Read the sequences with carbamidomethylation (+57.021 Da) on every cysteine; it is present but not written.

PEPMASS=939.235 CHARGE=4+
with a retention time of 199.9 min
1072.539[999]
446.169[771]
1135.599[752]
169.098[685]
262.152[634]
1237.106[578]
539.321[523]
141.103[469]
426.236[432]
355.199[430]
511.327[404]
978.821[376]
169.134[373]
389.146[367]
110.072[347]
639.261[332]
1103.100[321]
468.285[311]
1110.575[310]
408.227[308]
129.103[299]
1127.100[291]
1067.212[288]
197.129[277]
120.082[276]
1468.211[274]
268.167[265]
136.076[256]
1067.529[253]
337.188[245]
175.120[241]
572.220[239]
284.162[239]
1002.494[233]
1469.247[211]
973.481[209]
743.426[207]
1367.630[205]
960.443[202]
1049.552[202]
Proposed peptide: APVSALPLAPNHLGGGAVVLGAESHASKDVAIDMMDSR [90%]
Chemical formula: C161H265N47O52S2
Theoretical neutral mass: 3752.8978 Da
Bonds covered: 13 of 37
Precursor neutral mass: 3752.911 Da
Order taken from the database: A1-P2, P7-L8, P10-L13, G14-L20, G21-A26, S27-D33, M34-D36
Peaks accounted for:
1072.539[999] = y32+++
446.169[771] = ?
1135.599[752] = ?
169.098[685] = b2
262.152[634] = y2
1237.106[578] = y25++
539.321[523] = b6
141.103[469] = a2
426.236[432] = b5
355.199[430] = b4
511.327[404] = a6
978.821[376] = y29+++
169.134[373] = internal-PV-CO
389.146[367] = ?
110.072[347] = imm H
639.261[332] = y5
1103.100[321] = ?
468.285[311] = internal-PVSAL
1110.575[310] = ?
408.227[308] = b5-H2O
129.103[299] = ?
1127.100[291] = ?
1067.212[288] = ?
197.129[277] = internal-PV
120.082[276] = ?
1468.211[274] = ?
268.167[265] = b3
136.076[256] = ?
1067.529[253] = ?
337.188[245] = b4-H2O
175.120[241] = y1
572.220[239] = ?
284.162[239] = internal-PVS
1002.494[233] = y30+++
1469.247[211] = ?
973.481[209] = ?
743.426[207] = ?
1367.630[205] = y12
960.443[202] = y18++
1049.552[202] = ?

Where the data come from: Taxon: Homo sapiens. Recorded for this sample: material: cell line; strain: IOSE397. Enzyme: trypsin. These are HCD spectra.